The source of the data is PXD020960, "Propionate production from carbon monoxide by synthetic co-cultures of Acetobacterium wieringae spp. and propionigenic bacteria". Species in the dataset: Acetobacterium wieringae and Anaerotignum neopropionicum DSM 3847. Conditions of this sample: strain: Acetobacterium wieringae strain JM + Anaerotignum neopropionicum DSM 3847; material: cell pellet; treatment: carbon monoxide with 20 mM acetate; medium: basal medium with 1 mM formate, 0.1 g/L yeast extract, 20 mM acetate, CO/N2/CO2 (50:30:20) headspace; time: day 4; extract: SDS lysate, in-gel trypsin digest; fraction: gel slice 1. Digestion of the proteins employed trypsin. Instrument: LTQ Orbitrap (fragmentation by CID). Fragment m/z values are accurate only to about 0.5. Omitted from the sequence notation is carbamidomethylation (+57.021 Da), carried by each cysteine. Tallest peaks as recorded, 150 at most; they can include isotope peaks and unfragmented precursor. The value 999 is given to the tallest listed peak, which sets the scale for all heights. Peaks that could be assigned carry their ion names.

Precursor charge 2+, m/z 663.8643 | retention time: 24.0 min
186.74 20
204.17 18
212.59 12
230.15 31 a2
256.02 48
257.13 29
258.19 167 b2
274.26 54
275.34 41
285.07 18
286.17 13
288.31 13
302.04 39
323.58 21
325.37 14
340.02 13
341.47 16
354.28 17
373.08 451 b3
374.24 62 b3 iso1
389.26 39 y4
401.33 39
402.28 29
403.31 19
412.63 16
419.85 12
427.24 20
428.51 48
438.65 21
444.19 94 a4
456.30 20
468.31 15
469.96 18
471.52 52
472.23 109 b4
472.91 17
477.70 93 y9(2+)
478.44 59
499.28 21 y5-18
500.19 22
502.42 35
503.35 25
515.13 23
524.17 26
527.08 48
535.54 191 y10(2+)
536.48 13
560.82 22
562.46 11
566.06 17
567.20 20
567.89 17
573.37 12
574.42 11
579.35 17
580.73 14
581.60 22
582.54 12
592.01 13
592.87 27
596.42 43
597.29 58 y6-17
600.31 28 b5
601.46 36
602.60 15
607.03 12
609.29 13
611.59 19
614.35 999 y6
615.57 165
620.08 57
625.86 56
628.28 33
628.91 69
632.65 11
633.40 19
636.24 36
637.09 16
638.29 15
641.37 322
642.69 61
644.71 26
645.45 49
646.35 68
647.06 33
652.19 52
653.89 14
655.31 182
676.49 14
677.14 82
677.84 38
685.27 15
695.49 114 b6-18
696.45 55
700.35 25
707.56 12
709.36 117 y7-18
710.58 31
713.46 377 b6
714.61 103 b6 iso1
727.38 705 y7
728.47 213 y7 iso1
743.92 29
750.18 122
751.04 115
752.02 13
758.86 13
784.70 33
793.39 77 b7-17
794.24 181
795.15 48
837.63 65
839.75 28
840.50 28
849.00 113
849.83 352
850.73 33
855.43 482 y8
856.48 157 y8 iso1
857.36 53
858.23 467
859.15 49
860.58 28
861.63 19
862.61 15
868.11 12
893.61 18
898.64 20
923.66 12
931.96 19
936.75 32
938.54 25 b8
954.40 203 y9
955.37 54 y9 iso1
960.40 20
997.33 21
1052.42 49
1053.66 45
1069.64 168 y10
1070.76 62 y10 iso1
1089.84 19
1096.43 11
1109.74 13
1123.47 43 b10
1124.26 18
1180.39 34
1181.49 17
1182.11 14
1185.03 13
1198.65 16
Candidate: AWDVKLPQNAGK - high, 99%
Modified residues: none | Error: +3.7 ppm | Matched intensity: 51% | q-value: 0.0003 | Source protein: Formate dehydrogenase subunit alpha (fdhF, A0A1F2PKE7) | Position in protein: 578-589 | Organism: Acetobacterium wieringae | Observed mass: 1325.714 Da | Order not shown by the fragments: A1-W2, P7-Q8, N9-A10, G11-K12